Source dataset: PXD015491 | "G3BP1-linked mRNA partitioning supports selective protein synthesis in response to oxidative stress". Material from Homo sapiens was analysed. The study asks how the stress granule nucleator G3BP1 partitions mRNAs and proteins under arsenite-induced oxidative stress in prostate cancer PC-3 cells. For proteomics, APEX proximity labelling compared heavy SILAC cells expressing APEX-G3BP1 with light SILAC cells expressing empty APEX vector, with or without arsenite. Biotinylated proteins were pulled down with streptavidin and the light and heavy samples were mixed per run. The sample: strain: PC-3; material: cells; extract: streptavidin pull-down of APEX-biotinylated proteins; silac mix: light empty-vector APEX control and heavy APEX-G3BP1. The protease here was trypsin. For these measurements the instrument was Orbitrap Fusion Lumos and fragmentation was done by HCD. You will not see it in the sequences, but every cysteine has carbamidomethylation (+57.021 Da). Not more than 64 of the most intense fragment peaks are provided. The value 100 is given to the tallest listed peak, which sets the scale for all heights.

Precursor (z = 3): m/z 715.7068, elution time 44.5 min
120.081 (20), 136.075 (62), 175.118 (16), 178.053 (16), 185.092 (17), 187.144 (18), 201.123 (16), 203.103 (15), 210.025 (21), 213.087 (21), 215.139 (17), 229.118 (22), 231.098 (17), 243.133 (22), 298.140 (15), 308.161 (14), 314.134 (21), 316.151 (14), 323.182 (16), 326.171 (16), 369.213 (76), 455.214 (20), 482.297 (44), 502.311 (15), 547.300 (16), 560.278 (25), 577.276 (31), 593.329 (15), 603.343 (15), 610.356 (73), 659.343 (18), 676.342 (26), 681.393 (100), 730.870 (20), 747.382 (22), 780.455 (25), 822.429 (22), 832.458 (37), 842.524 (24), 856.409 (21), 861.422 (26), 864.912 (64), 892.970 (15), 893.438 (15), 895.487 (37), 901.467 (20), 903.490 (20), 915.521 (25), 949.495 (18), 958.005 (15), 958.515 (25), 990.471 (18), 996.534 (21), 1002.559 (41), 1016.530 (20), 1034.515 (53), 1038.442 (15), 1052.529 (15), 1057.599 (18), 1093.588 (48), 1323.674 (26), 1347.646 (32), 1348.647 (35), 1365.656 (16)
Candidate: ETIELVHTEPTDVAQLPSR(+10.01) (0.99)
PTMs: a heavy SILAC label on R19 | Monoisotopic mass: 2144.0989 Da | Error: -0.1 ppm | Explained intensity: 57% | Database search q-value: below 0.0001 | Protein match: Twinfilin-2 (TWF2, Q6IBS0) | Position in protein: 210-228
Fragment ions: internal PS at 185.092, internal TI-28 at 187.144, a2 at 203.103, b2-18 at 213.087, internal TI at 215.139, b2 at 231.098, internal IE at 243.133, internal TDV-18 at 298.140, internal PTD at 314.134, internal TDV at 316.151, b3-18 at 326.171, y3 at 369.213, b4-18 at 455.214, y4 at 482.297, y10(2+) at 547.300, y5-17 at 593.329, y5 at 610.356, y6 at 681.393, y13(2+) at 730.870, y7 at 780.455, b7 at 822.429, y8 at 895.487, y16(2+) at 901.467, y17-17(2+) at 949.495, y17(2+) at 958.005, y17(2+) iso1 at 958.515, y9 at 996.534, b9-18 at 1034.515, b9 at 1052.529, y10 at 1093.588, y12 at 1323.674, b12-18 at 1347.646, b12-18 iso1 at 1348.647, b12 at 1365.656